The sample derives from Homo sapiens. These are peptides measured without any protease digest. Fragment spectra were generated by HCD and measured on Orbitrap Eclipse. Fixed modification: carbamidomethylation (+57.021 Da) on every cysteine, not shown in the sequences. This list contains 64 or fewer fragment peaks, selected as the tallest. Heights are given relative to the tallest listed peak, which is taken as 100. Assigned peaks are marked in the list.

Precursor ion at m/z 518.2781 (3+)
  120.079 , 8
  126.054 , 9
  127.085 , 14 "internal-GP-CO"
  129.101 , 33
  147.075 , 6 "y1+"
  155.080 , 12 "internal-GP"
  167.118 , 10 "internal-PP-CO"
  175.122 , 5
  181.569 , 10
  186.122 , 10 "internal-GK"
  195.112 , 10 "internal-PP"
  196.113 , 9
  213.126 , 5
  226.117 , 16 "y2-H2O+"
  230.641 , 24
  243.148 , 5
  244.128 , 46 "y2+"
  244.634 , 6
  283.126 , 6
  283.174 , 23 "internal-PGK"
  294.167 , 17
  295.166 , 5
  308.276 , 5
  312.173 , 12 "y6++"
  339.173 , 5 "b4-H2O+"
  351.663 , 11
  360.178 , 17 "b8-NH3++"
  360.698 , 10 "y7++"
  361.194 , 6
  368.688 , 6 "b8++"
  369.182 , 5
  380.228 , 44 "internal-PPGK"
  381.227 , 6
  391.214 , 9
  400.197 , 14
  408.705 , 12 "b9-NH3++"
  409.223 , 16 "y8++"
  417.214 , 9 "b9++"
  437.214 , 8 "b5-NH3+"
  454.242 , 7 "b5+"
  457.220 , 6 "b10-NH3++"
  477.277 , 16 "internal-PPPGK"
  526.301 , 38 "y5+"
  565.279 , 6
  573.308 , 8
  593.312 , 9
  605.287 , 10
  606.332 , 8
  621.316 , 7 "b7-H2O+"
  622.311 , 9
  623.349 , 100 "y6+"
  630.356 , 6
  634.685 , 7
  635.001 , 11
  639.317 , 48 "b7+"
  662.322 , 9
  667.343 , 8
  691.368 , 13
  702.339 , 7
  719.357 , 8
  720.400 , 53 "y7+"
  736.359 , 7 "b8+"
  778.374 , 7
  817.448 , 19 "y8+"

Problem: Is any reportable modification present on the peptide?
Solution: Modifications to report: none.

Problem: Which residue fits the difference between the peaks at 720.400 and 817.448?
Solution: The spacing comes out at 97.048. That corresponds to proline (P), residue mass 97.053.

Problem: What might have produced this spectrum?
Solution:
- GGNKPQGPPPPPGKPQ 99%

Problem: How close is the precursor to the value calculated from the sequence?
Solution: By calculation the m/z is 518.2792, which means an error of -2.1 ppm.

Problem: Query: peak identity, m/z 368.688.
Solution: That peak, m/z 368.688, is b8++: the first 8 residues (GGNKPQGP), charge 2+.